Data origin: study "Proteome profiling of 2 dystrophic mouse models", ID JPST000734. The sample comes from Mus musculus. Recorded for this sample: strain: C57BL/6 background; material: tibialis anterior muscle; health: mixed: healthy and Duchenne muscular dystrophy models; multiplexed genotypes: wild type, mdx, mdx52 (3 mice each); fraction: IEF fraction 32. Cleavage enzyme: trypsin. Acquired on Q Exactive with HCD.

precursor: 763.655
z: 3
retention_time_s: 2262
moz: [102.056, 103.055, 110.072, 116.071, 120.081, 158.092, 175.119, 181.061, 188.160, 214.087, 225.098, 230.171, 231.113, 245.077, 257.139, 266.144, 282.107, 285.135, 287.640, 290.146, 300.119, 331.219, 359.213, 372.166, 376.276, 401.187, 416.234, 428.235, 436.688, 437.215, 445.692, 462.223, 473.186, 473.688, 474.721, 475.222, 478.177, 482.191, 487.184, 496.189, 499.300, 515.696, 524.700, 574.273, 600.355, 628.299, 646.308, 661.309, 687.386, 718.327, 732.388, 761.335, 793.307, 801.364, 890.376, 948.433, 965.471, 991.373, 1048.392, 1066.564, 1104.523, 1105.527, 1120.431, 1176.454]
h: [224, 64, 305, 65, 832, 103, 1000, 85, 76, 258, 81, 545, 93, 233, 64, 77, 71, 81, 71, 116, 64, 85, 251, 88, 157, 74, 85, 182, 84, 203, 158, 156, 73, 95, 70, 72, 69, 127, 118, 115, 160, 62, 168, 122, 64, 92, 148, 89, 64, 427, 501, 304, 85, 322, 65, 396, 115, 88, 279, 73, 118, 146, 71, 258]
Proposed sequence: (tmt)-ECPSDECGAGVFM(ox)GSHFDR
ID confidence: highly likely, 90%
Modifications: a TMT 6/10/11-plex tag on the N-terminus and oxidation on M13
Bonds covered: 11 of 18
Interpreted peaks: 102.056 imm E, 110.072 imm H, 120.081 imm F, 158.092 y1-NH3, 175.119 y1, 230.171 tag ion, 282.107 internal PSD-H2O, 287.640 y4^2, 290.146 y2, 300.119 internal PSD, 331.219 a1, 359.213 b1, 372.166 internal SHF, 437.215 y3, 462.223 b2, 574.273 y4, 628.299 b4-H2O, 646.308 b4, 661.309 y5, 718.327 y6, 761.335 b5, 801.364 y7-CH4SO, 890.376 b6, 948.433 y8-CH4SO, 1104.523 y10-CH4SO, 1105.527 y10-CH4SO isotope